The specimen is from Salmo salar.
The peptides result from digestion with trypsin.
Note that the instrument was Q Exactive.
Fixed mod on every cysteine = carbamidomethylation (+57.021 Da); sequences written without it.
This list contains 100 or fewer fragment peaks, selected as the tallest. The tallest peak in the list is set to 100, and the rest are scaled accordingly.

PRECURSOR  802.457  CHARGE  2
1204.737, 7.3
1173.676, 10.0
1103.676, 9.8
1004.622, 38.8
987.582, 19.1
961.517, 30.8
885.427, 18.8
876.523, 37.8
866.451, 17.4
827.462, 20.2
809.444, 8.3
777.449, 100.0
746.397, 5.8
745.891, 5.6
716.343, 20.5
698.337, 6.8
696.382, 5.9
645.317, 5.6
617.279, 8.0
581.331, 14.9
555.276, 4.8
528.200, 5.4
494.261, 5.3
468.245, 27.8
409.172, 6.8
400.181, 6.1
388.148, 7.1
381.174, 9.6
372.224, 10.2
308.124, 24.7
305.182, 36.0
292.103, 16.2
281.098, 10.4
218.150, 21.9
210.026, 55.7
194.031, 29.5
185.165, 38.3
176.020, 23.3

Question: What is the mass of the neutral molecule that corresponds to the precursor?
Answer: 1602.899 Da; that is (m/z − 1.00728) times 2.

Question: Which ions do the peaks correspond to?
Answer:
mz,ion
218.150,y2
305.182,y3
388.148,internal-NGDT
400.181,b4
468.245,y4
581.331,y5
777.449,y7
809.444,b8-H2O
827.462,b8
876.523,y8
987.582,y9-NH3
1004.622,y9
1103.676,y10
1204.737,y11

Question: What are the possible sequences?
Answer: LNGDTVKVPVLYSAK
Confidence: 0.99
Alternative assignments: none

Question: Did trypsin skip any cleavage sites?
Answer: Cleavage was missed after K7, for a total of 1.

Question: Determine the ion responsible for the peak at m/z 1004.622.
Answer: The identity of the m/z 1004.622 peak is y9: the last 9 residues (KVPVLYSAK), charge 1+.

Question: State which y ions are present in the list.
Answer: y2, y3, y4, y5, y7, y8, y9, y10 and y11.